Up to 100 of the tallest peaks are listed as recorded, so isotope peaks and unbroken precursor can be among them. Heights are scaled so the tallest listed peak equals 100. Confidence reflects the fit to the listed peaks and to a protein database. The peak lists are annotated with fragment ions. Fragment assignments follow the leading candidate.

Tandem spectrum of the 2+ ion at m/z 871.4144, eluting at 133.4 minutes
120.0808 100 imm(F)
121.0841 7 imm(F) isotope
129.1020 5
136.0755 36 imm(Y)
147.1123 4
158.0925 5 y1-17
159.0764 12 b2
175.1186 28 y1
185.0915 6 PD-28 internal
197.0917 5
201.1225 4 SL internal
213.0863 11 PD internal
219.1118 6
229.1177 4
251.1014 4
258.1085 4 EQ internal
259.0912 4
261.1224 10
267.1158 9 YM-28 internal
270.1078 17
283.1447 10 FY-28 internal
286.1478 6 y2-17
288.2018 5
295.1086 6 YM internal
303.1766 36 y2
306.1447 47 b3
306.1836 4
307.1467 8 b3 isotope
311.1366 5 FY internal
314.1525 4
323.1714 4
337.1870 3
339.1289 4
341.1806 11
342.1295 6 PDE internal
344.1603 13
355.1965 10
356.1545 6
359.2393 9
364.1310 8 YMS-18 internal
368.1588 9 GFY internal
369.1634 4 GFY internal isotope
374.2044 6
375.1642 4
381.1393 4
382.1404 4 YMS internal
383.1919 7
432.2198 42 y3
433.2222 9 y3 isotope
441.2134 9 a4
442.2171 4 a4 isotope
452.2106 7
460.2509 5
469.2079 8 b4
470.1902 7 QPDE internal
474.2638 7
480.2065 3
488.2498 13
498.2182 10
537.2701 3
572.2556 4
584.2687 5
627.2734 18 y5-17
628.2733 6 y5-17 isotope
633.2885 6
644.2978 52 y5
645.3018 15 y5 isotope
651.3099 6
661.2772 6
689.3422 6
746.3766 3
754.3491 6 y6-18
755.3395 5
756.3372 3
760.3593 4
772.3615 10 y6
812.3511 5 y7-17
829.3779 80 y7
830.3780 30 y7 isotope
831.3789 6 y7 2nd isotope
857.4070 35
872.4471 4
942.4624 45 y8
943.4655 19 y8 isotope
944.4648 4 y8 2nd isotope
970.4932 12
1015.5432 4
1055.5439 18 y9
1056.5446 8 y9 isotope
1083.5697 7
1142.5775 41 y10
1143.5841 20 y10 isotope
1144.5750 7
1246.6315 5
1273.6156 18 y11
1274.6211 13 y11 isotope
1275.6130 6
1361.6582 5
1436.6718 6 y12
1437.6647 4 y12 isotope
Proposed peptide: TGFYMSLIGQPDEQR (99%)
Modifications: none
Molecular formula: C76H116N20O25S
Calculated mass: 1740.8141 Da
Error: +0.1 ppm
From protein: S-ribosylhomocysteine lyase (luxS, B4EUW0)
Residues: 85-99
Neutral mass: 1740.814 Da
Order not shown by the fragments: T1-G2, P11-D12

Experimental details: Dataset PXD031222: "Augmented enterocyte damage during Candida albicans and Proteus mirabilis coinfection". Species listed for the study: Candida albicans and Proteus mirabilis HI4320. Enzymatic digestion was performed using trypsin. The measurements were made on Q Exactive HF.